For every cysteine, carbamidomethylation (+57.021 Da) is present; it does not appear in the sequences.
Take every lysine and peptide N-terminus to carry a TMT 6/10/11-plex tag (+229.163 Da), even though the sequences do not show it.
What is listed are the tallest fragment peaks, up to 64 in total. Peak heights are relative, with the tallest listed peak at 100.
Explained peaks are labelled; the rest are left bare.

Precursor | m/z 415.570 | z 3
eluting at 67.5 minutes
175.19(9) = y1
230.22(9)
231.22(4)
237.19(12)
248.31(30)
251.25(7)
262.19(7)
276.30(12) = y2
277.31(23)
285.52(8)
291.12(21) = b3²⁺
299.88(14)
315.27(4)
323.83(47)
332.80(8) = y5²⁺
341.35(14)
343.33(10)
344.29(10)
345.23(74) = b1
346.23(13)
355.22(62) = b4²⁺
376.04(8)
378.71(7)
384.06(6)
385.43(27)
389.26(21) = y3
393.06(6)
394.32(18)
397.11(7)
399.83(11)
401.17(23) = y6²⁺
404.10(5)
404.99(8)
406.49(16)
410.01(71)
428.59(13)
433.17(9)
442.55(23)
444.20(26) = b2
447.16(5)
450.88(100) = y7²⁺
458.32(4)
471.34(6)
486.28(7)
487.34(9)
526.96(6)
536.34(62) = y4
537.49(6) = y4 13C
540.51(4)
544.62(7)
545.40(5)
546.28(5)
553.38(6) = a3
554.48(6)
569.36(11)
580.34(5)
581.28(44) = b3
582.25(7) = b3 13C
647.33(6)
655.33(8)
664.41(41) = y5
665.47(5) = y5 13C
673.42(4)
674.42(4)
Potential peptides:
  DVHQFLTR 99%
Cleavages seen: 7 of 7; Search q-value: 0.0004; Protein: Uncharacterized protein (PAPYR_921, A0ABQ8UT47); Taxon: Paratrimastix pyriformis; Measured neutral mass: 1243.688 Da; Stretches of unproven order: none

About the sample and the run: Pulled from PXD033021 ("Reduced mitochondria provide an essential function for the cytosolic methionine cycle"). The origin of the sample is Paratrimastix pyriformis. Experimental condition: material: cells; tmt channels: differential centrifugation subcellular fractions (LOPIT). enzyme=trypsin. Acquisition details: instrument Orbitrap Fusion, fragmentation CID. Fragments were measured at unit resolution, so match them within 0.5 m/z.